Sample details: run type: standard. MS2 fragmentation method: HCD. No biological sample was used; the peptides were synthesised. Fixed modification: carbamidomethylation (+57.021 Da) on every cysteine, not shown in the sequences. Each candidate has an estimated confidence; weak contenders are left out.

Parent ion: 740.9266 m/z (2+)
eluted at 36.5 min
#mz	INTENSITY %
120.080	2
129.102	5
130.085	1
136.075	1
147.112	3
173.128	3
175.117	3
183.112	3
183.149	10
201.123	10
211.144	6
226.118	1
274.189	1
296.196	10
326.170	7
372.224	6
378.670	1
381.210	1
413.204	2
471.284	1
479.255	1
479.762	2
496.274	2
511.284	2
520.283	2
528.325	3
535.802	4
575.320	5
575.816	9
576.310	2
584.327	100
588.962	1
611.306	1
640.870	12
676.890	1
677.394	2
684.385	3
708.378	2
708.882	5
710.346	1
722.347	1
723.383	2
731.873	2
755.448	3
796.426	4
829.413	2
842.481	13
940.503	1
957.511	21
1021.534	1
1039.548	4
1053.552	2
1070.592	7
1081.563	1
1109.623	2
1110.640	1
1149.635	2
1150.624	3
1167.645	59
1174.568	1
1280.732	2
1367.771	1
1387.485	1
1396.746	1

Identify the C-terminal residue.
K, that is, lysine.

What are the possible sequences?
ISIPLDSNLRPQK 0.99

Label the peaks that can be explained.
{"584.327": "y10++", "1167.645": "y10+", "957.511": "y8+", "842.481": "y7+", "640.870": "y11++", "201.123": "b2+", "183.149": "int(IP-CO)", "296.196": "b3-H2O+", "575.816": "y10-NH3++", "1070.592": "y9+", "326.170": "int(PLD)", "211.144": "int(IP)", "372.224": "y3+", "575.320": "y10-H2O++", "129.102": "y1-H2O+", "535.802": "y9++", "528.325": "y4+", "755.448": "y6+", "1150.624": "y10-NH3+", "173.128": "a2+", "147.112": "y1+", "684.385": "y12++", "183.112": "b2-H2O+", "1109.623": "b10+", "1280.732": "y11+", "413.204": "int(PLDS)", "1149.635": "y10-H2O+", "479.255": "y8++", "1367.771": "y12+", "226.118": "int(PQ)", "130.085": "y1-NH3+"}